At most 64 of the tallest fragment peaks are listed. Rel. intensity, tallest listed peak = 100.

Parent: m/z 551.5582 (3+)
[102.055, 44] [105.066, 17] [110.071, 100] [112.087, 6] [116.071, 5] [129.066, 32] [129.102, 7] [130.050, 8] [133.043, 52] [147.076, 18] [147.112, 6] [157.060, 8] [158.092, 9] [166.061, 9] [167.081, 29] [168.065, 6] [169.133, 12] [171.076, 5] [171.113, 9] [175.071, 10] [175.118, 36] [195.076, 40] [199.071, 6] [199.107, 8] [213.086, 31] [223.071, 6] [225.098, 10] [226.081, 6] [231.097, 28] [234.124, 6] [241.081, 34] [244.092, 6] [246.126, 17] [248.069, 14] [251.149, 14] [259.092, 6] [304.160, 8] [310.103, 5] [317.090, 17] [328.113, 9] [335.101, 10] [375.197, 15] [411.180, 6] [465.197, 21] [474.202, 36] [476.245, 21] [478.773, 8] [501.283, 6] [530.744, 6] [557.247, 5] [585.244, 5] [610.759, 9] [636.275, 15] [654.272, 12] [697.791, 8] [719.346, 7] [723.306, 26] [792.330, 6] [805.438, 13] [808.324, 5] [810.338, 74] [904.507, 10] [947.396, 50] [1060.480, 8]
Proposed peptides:
#1 EESSC(cam)IHSSC(cam)TAER (prob. 99%)
Mods: carbamidomethylation on C5 and carbamidomethylation on C10
Elemental formula: C62H101N21O28S2
Share of listed intensity explained: 69%
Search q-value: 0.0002
Precursor neutral mass: 1651.653 Da
Residues the ladder does not order: none
Ion assignments:
175.118 → y1+ +R
304.160 → y2+ +E
375.197 → y3+ +A
476.245 → y4+ +T
636.275 → y5+ +C(cam)
723.306 → y6+ +S
810.338 → y7+ +S
947.396 → y8+ +H
474.202 → y8++
1060.480 → y9+ +I
530.744 → y9++
610.759 → y10++ +C(cam)
654.272 → y11++ +S
697.791 → y12++ +S
259.092 → b2+ +EE
158.092 → y1-NH3+
792.330 → y7-H2O+
465.197 → y8-H2O++
241.081 → b2-H2O+
328.113 → b3-H2O+
102.055 → a1+
231.097 → a2+
147.076 → int. SS-CO
157.060 → int. SS-H2O
175.071 → int. SS
225.098 → int. HS
248.069 → int. SC(cam)
251.149 → int. IH
317.090 → int. SSC(cam)-H2O
335.101 → int. SSC(cam)
411.180 → int. C(cam)IH
110.071 → immonium H
112.087 → immonium R-NH3
133.043 → immonium C(cam)

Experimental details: In terms of species, the sample is from Rattus norvegicus. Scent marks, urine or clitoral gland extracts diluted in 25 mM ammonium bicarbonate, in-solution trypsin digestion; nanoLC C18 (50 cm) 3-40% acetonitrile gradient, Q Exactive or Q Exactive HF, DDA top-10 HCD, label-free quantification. Experimental condition: method: nanoLC-MS/MS, data-dependent acquisition, label-free. The protein sample was treated with trypsin for digestion.